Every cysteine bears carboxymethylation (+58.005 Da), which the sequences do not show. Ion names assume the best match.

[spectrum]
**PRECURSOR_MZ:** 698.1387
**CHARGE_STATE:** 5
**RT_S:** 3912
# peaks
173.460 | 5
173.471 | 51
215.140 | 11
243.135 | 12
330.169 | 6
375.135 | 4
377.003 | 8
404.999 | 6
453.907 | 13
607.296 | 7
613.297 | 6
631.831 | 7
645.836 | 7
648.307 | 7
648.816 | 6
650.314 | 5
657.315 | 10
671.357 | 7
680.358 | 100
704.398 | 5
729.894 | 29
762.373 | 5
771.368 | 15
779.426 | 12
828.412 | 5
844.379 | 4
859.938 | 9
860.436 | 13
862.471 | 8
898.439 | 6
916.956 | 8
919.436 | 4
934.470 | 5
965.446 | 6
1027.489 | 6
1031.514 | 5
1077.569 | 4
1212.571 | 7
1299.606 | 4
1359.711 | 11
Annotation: 1077.569: y9, 631.831: y11²⁺ +GQ, 1359.711: y12 +P, 680.358: y12²⁺, 453.907: y12³⁺, 729.894: y13²⁺ +V, 779.426: y14²⁺ +V, 859.938: y15²⁺ +C, 916.956: y16²⁺ +N, 243.135: b2 +IE, 330.169: b3 +S, 898.439: b9, 1027.489: b10 +E, 1212.571: b12 +GQ, 657.315: b13²⁺ +T, 771.368: b15²⁺ +LD, 965.446: b18²⁺ +LNC, 671.357: y12-H2O²⁺, 648.307: b13-H2O²⁺, 762.373: b15-H2O²⁺, 215.140: a2, 375.135: NCV internal, 860.436: y15²⁺ iso1
Sequence: IESSSSHVAEGQTLDLNCVVPGQAHAQVTWHK - 0.90
Calculated monoisotopic mass: 3485.6634 Da | Mass error: -1.8 ppm | Explained intensity: 69% | Backbone bonds with an ion: 14 of 31 | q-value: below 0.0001 | Neutral mass: 3485.657 Da

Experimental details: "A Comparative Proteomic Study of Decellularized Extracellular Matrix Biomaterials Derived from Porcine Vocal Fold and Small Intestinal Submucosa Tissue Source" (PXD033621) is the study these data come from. Species sampled: Sus scrofa. The sample: material: vocal fold; treatment: native (not decellularized). Proteins were subjected to digestion with trypsin. Instrument | Orbitrap Fusion.